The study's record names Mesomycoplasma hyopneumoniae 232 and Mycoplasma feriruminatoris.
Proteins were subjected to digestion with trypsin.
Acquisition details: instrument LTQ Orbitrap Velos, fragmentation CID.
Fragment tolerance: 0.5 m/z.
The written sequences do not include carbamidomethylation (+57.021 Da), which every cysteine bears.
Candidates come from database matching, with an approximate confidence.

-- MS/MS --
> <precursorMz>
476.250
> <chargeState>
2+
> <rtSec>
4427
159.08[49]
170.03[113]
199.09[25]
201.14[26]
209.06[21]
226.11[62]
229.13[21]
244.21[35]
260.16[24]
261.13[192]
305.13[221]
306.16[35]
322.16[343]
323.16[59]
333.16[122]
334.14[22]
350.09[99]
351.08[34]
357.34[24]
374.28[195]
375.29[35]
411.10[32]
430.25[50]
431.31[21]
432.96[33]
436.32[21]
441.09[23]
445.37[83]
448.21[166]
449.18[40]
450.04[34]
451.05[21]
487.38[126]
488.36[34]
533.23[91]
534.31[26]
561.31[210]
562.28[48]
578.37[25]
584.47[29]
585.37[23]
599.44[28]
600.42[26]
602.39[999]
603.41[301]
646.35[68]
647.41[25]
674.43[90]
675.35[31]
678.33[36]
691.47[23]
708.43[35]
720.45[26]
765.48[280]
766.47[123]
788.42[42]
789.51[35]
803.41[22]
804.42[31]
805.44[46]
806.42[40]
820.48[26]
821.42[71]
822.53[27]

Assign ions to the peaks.
261.13 = y(2) +NK; 374.28 = y(3) +L; 487.38 = y(4) +L; 602.39 = y(5) +D; 765.48 = y(6) +Y; 350.09 = b(2) +WY; 578.37 = b(4) +DL; 691.47 = b(5) +L; 805.44 = b(6) +N; 584.47 = y(5)-H2O; 333.16 = b(2)-NH3; 448.21 = b(3)-NH3; 788.42 = b(6)-NH3; 322.16 = a(2); 351.08 = b(2) M+1; 375.29 = y(3) M+1; 449.18 = b(3)-NH3 M+1; 488.36 = y(4) M+1; 603.41 = y(5) M+1; 766.47 = y(6) M+1

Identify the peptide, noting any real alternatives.
WYDLLNK - almost certain, 99%

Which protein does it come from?
Uncharacterized protein (mhp385, Q600R9, Mesomycoplasma hyopneumoniae), residues 601 to 607.